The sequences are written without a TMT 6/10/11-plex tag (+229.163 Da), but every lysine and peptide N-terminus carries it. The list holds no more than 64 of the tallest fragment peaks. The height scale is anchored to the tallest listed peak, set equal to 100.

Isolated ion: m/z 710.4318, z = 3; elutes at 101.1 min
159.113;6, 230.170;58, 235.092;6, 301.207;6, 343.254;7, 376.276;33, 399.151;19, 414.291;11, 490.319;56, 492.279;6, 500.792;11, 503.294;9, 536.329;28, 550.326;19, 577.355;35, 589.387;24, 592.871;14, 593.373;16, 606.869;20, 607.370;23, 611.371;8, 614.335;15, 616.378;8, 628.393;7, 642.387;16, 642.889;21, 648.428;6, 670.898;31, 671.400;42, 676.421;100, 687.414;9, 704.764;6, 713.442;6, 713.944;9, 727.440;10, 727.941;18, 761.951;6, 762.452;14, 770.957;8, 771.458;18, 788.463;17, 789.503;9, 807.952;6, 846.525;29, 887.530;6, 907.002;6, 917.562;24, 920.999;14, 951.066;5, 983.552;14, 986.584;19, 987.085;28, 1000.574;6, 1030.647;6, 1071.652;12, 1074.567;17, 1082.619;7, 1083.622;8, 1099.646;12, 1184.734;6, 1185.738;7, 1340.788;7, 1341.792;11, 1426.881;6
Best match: IERPFAGVIAGLSVNK
Certainty: very high
Monoisotopic mass: 2128.2774 Da; Error: -1.8 ppm; Intensity explained: 63%; Bonds covered: 11 of 15; Observed mass: 2128.274 Da; Order not shown by the fragments: E2-R3, P4-G7
Annotated peaks: y1 (376.276); y2 (490.319); y3 (589.387); y4 (676.421); y5 (789.503); y6 (846.525); y7 (917.562); y8 (1030.647); b1 (343.254); b3 (628.393); b7 (1000.574); b7²⁺ (500.792); b8 (1099.646); b8²⁺ (550.326); b9²⁺ (606.869); b10²⁺ (642.387); b11 (1340.788); b11²⁺ (670.898); b12²⁺ (727.440); b13²⁺ (770.957); b3-NH3 (611.371); b7-NH3 (983.552); b7-NH3²⁺ (492.279); b8-NH3 (1082.619); b13-H2O²⁺ (761.951); a8 (1071.652); parent-NH3³⁺ (704.764); intact tag (230.170); b9²⁺ isotope (607.370); b10²⁺ isotope (642.889); b11²⁺ isotope (671.400); b8-NH3 isotope (1083.622); b11 isotope (1341.792)

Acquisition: The sample originates from Drosophila melanogaster. Recorded for this sample: run type: fraction series; strain: w1118; material: thorax (skeletal muscle), male; mixed conditions: age 1 week and 8 weeks; fraction: 13. Digestion: trypsin. Peptides were fragmented with HCD and the spectra were recorded on Orbitrap Fusion.